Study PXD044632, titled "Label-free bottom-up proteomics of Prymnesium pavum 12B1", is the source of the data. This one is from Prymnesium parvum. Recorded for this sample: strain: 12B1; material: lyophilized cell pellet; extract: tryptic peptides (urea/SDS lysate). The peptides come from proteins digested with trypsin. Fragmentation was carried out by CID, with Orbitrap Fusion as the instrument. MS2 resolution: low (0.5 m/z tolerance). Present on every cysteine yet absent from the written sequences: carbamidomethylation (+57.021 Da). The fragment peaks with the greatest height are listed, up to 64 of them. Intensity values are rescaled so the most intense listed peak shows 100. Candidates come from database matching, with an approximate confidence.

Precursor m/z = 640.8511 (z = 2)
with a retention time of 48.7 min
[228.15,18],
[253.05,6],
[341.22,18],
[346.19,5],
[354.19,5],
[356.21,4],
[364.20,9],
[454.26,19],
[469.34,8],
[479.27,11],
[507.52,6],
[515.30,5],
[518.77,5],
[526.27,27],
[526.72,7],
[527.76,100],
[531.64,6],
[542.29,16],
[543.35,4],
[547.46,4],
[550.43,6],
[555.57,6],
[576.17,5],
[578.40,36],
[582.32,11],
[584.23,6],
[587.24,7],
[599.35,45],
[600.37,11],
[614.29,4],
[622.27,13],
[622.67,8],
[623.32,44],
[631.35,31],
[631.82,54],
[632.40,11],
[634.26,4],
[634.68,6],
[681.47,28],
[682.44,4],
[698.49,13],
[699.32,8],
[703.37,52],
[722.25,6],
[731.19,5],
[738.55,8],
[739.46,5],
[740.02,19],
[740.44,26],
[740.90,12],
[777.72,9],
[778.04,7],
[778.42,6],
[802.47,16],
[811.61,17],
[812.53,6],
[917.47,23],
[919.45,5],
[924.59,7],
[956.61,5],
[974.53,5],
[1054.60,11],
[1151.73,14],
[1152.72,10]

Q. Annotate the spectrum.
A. y6+ 703.37, y7+ 802.47, y8+ 917.47, y9+ 1054.60, y9++ 527.76, y10++ 584.23, b3+ 364.20, b4+ 479.27, b5+ 578.40, b9+ 974.53, b3-H2O+ 346.19, b9-H2O+ 956.61, a5+ 550.43, p-H2O++ 631.82

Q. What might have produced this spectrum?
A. LIHDVPVTVCK [firm]

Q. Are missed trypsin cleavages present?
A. No.